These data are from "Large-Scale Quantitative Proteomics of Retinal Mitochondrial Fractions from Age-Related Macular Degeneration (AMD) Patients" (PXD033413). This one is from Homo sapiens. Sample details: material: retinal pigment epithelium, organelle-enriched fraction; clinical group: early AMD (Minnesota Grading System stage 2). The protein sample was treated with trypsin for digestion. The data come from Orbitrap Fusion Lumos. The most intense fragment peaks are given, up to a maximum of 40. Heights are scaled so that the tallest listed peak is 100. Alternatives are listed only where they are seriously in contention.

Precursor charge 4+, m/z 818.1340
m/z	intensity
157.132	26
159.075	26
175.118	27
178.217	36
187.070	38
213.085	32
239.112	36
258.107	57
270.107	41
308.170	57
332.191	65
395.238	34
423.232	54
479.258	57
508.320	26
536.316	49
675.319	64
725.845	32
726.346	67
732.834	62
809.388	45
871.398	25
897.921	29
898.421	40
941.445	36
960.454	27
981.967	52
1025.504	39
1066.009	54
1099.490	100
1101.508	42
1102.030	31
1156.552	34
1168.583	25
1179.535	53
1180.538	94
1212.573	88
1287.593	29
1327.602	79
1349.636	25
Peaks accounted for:
m/z 175.12: y1 +R
m/z 941.45: y8
m/z 1168.58: y11 +AGV
m/z 897.92: y17++
m/z 981.97: y19++ +PA
m/z 1066.01: y21++ +PA
m/z 187.07: b2 +DA
m/z 258.11: b3 +A
m/z 159.08: a2
m/z 898.42: y17++ iso1
Peptide call: DAAAGPDVGAAGDAPAPAPNKDGDAGVGSGHWELR
P(correct): 60%
Runners-up: none close
Observed mass: 3268.507 Da
Likely co-fragmented peptide: AITHLNNNFMFGQK (2+), giving y3 332.19, b4 423.23, y4 479.26, b5 536.32, b9 1025.50, y9 1099.49, b10 1156.55, y10 1212.57, y11 1349.64